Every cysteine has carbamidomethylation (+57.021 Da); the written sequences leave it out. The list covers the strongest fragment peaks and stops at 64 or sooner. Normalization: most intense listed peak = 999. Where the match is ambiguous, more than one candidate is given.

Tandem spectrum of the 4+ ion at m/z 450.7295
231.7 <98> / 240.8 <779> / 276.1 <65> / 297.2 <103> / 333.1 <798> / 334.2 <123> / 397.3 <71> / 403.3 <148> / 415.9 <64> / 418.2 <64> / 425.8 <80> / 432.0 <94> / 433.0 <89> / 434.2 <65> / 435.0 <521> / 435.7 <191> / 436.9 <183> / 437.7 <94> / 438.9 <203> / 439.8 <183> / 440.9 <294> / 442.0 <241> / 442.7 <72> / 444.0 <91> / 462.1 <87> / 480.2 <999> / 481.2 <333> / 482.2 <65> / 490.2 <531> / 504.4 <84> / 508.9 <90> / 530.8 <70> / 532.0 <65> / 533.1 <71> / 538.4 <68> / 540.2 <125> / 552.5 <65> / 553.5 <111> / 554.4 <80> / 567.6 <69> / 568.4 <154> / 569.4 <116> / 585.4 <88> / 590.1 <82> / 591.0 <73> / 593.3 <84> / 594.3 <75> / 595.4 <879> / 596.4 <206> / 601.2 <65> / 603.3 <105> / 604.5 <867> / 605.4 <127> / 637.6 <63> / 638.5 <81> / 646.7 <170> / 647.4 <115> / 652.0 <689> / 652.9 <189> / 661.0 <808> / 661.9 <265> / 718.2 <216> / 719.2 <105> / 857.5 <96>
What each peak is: y(4)++ at 240.8, y(2) at 276.1, y(5)++ at 297.2, y(3) at 333.1, y(4)-H2O at 462.1, y(4) at 480.2, y(4) iso1 at 481.2, y(5) at 593.3, b(10)-H2O++ at 595.4, b(10)++ at 604.5, b(11)-H2O++ at 652.0, b(11)++ at 661.0, b(6) at 718.2, b(6) iso1 at 719.2
Match: WGTDEEKFITIFGTR 0.99
Modified residues: none
Precursor error: -0.1 ppm
Cleavages seen: 5 of 14
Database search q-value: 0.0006
Organism: Mus musculus
Precursor neutral mass: 1798.889 Da
Residues the ladder does not order: W1-E6, K7-T10, T14-R15

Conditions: Taxon: Mus musculus. Recorded for this sample: material: pulmonary artery smooth muscle cells; treatment: hypoxia. Digested with trypsin. The instrument in this experiment was Orbitrap Fusion ETD. Fragment tolerance: 0.5 m/z.